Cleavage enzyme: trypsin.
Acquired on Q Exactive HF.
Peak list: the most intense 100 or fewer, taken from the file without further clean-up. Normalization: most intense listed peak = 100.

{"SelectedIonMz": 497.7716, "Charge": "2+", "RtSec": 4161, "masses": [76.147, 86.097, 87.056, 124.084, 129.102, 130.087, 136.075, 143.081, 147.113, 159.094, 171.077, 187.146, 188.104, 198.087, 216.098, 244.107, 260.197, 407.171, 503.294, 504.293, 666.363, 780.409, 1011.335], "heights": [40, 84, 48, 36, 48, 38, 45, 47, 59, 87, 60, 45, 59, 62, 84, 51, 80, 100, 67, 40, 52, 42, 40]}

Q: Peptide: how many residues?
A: It contains 8 residues.

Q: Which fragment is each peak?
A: 147.113 is y1 | 260.197 is y2 | 503.294 is y4 | 666.363 is y5 | 216.098 is b2 | 129.102 is y1-H2O | 130.087 is y1-NH3 | 198.087 is b2-H2O | 87.056 is a1 | 188.104 is a2 | 244.107 is internal GW | 407.171 is internal YGW | 86.097 is imm(L/I) | 136.075 is imm(Y) | 159.094 is imm(W) | 504.293 is y4 M+1

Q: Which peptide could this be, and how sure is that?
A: NTIYGWLK
Confidence: 99%

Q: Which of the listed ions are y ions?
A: y1, y2, y4 and y5.

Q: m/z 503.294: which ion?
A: Ion y4 is the peak at m/z 503.294: the last 4 residues (GWLK), charge 1+.

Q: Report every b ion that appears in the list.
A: b2.